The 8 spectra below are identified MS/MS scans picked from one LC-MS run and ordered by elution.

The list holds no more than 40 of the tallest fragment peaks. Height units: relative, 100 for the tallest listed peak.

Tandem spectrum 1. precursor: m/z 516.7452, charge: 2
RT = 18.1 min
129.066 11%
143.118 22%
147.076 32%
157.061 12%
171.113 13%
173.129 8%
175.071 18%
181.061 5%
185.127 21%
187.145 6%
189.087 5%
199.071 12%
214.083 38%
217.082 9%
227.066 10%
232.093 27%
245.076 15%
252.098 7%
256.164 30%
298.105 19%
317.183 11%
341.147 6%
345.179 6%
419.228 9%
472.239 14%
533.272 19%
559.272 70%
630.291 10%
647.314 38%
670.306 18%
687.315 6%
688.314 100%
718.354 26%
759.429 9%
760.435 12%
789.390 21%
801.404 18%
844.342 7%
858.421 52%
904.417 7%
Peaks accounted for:
185.127 → y1
256.164 → y2
472.239 → y4
559.272 → y5
688.314 → y6
801.404 → y7
858.421 → y8
175.071 → b2
232.093 → b3
345.179 → b4
670.306 → y6-H2O
157.061 → b2-H2O
214.083 → b3-H2O
147.076 → a2
317.183 → a4
143.118 → int GL-CO
171.113 → int GL
189.087 → int ES-CO
199.071 → int ES-H2O
217.082 → int ES
Leading candidate: SSGLESSEAR[Label:13C(6)15N(4)]
Match probability: 99%
Theoretical neutral mass: 1031.4759 Da

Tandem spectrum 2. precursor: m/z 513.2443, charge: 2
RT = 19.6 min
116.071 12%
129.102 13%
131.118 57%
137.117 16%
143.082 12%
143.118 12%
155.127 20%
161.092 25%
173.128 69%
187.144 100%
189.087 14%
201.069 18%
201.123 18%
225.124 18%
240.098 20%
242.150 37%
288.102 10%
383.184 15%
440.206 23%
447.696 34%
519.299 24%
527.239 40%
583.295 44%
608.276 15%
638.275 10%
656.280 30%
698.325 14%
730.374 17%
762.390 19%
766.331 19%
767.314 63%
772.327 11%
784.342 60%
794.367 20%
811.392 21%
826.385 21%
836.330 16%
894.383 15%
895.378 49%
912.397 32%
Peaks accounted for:
155.127 → y1
383.184 → y2
440.206 → y3
527.239 → y4
656.280 → y5
784.342 → y6
912.397 → y7
242.150 → b2
137.117 → y1-H2O
638.275 → y5-H2O
766.331 → y6-H2O
767.314 → y6-NH3
894.383 → y7-H2O
895.378 → y7-NH3
447.696 → y7-H2O++
225.124 → b2-NH3
Leading candidate: IQQESGC[+125.0477]K[+8.0142]
Match probability: 90%

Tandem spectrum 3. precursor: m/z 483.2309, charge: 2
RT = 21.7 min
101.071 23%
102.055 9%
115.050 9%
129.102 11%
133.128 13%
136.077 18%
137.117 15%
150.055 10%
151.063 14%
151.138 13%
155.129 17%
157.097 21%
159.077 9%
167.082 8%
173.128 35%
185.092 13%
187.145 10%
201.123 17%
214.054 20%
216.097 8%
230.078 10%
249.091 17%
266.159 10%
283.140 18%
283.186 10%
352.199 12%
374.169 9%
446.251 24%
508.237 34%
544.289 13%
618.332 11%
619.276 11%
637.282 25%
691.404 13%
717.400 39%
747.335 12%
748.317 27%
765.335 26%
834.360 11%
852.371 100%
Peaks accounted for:
151.138 → y1
508.237 → y3
637.282 → y4
765.335 → y5
852.371 → y6
201.123 → b2
133.128 → y1-H2O
619.276 → y4-H2O
747.335 → y5-H2O
748.317 → y5-NH3
374.169 → y5-H2O++
834.360 → y6-H2O
173.128 → a2
216.097 → int SQ
101.071 → imm. Q
102.055 → imm. E
Leading candidate: LSQEC[+125.0477]EK[+4.0251]
Match probability: 90%

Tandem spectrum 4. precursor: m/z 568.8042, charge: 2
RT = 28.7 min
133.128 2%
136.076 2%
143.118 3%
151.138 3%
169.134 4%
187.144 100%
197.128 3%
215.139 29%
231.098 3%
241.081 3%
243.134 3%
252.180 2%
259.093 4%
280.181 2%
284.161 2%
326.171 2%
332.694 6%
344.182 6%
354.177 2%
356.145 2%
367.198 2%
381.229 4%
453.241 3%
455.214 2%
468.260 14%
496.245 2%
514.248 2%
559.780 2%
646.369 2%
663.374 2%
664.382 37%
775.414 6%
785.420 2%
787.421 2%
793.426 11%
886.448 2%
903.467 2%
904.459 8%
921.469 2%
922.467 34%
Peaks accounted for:
151.138 → y1
280.181 → y2
381.229 → y3
468.260 → y4
664.382 → y6
332.694 → y6++
793.426 → y7
922.467 → y8
215.139 → b2
344.182 → b3
133.128 → y1-H2O
646.369 → y6-H2O
775.414 → y7-H2O
904.459 → y8-H2O
197.128 → b2-H2O
326.171 → b3-H2O
455.214 → b4-H2O
187.144 → a2
231.098 → int TE
241.081 → int EE-H2O
243.134 → int LE
259.093 → int EE
284.161 → int PVS
356.145 → int EEP
514.248 → int PVSTE
Leading candidate: TLEEPVSTEK[Label:2H(4)]
Match probability: 99%
Theoretical neutral mass: 1135.5910 Da

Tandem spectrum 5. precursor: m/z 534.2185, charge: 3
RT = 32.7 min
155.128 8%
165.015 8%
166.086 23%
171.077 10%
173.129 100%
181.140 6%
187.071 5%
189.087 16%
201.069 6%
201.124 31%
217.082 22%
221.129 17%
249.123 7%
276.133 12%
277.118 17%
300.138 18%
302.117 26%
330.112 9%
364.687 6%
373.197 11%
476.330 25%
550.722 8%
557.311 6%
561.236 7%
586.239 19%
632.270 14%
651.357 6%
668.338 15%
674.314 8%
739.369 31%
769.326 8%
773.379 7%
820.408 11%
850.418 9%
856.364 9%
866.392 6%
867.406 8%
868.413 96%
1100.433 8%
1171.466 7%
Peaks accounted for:
561.236 → y4
632.270 → y5
769.326 → y6
856.364 → y7
1100.433 → y9
550.722 → y9++
1171.466 → y10
586.239 → y10++
330.112 → b2
302.117 → a2
Leading candidate: TC[+125.0477]VADESHAGC[+125.0477]EK picked at isotope +1
Match probability: 90%

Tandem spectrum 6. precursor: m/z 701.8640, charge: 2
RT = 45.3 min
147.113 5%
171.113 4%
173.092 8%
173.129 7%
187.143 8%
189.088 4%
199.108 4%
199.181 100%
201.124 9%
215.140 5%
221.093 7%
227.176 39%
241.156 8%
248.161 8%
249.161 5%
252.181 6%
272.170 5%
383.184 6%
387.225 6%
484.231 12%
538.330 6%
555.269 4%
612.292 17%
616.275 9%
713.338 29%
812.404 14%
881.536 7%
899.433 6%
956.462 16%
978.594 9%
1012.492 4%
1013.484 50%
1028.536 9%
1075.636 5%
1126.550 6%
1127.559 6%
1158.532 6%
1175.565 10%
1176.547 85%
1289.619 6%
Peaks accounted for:
383.184 → y2
484.231 → y3
555.269 → y4
612.292 → y5
713.338 → y6
812.404 → y7
899.433 → y8
956.462 → y9
1013.484 → y10
1176.547 → y11
1289.619 → y12
227.176 → b2
1158.532 → y11-H2O
199.181 → a2
173.092 → int AT
173.129 → int VT-CO
201.124 → int VT
221.093 → int YG
Leading candidate: IIYGGSVTGATC[+125.0477]K[+8.0142]
Match probability: 90%

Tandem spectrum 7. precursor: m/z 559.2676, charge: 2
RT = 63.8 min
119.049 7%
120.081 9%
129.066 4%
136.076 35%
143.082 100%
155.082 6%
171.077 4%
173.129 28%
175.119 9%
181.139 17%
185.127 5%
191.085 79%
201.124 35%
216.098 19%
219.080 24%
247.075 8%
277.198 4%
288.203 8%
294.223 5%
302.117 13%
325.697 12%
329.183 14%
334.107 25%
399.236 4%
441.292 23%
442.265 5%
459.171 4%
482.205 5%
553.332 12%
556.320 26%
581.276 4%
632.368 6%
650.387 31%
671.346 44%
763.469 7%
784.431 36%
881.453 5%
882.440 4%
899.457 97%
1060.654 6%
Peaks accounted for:
181.139 → y1
294.223 → y2
441.292 → y3
556.320 → y4
671.346 → y5
784.431 → y6
899.457 → y7
219.080 → b2
334.107 → b3
277.198 → y2-NH3
881.453 → y7-H2O
191.085 → a2
247.075 → int MD
459.171 → int DIDD
120.081 → imm. F
Leading candidate: SMDIDDFIR[Label:13C(6)]
Match probability: 99%
Theoretical neutral mass: 1116.5217 Da

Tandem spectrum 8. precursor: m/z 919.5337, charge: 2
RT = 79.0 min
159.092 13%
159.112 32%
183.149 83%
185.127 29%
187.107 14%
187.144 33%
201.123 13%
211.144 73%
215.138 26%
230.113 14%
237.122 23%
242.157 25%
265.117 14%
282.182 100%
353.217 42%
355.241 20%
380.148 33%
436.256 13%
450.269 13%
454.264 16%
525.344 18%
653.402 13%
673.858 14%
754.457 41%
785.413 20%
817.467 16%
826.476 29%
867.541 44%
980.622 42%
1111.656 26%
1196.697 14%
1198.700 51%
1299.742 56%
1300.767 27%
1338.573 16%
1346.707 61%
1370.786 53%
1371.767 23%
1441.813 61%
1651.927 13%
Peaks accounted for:
242.157 → y2
355.241 → y3
525.344 → y5
653.402 → y6
754.457 → y7
867.541 → y8
980.622 → y9
1111.656 → y10
1198.700 → y11
1299.742 → y12
1370.786 → y13
1441.813 → y14
1651.927 → y16
826.476 → y16++
187.107 → b2
817.467 → y16-H2O++
450.269 → b5-H2O
159.112 → a2
183.149 → int PL-CO
185.127 → int LA
187.144 → int IT-CO
201.123 → int IS
211.144 → int PL
215.138 → int IT
230.113 → int TQ
282.182 → int PLA
353.217 → int PLAA
454.264 → int PLAAT
Leading candidate: SVPLAATSMLITQGLISK[Label:13C(6)15N(2)]
Match probability: 99%
Theoretical neutral mass: 1837.0474 Da

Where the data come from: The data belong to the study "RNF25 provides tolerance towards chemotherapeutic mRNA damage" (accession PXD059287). The analysed material came from Homo sapiens. Enzyme used for proteolysis: trypsin. Instrument and fragmentation method: Q Exactive Plus, HCD.